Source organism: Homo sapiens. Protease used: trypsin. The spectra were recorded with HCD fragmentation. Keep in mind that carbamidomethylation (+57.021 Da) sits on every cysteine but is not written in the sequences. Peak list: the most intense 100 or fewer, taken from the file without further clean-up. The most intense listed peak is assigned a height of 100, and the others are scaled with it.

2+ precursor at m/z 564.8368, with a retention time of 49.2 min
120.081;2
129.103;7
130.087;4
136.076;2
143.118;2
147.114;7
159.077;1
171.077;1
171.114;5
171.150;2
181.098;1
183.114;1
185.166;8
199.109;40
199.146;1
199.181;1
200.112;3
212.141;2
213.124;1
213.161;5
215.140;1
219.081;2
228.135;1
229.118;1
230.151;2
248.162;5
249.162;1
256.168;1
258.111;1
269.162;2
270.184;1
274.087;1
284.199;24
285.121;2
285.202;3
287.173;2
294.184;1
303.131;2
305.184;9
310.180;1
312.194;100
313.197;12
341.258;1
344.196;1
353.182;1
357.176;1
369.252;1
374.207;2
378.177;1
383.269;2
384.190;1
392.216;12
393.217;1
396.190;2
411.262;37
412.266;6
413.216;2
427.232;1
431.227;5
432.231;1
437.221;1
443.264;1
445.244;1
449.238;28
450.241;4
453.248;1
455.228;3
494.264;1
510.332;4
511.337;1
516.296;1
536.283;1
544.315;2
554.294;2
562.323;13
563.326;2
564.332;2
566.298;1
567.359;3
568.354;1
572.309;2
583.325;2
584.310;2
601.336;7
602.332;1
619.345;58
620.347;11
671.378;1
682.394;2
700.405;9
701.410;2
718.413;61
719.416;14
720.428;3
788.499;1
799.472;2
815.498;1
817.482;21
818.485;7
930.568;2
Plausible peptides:
* [+42.0106]-GVLVVGIGSGTK (0.99)
Calculated mass: 1127.6550 Da
Mass error: +3.6 ppm
Bond coverage: 10 of 11
Species: Homo sapiens
Neutral mass: 1127.659 Da
Peak assignments: 129.103 = y1-H2O; 130.087 = y1-NH3; 147.114 = y1; 159.077 = int. GT; 171.114 = a2; 171.150 = int. VV-CO; 181.098 = b2-H2O; 185.166 = int. VL-CO; 199.109 = b2; 199.146 = int. VV; 200.112 = b2 13C; 213.161 = int. VL; 228.135 = int. GIG; 230.151 = y2-H2O; 248.162 = y2; 249.162 = y2 13C; 256.168 = int. VVG; 270.184 = int. VGI; 284.199 = a3; 285.202 = a3 13C; 287.173 = y3-H2O; 294.184 = b3-H2O; 303.131 = int. GSGT; 305.184 = y3; 310.180 = y7++; 312.194 = b3; 313.197 = b3 13C; 369.252 = int. LVVG; 374.207 = y4-H2O; 383.269 = a4; 392.216 = y4; 393.217 = y4 13C; 411.262 = b4; 412.266 = b4 13C; 431.227 = y5-H2O; 432.231 = y5-H2O 13C; 449.238 = y5; 450.241 = y5 13C; 510.332 = b5; 511.337 = b5 13C; 544.315 = y6-H2O; 562.323 = y6; 563.326 = y6 13C; 601.336 = y7-H2O; 619.345 = y7; 620.347 = y7 13C; 700.405 = y8-H2O; 701.410 = y8-H2O 13C; 718.413 = y8; 719.416 = y8 13C; 799.472 = y9-H2O; 817.482 = y9; 818.485 = y9 13C; 930.568 = y10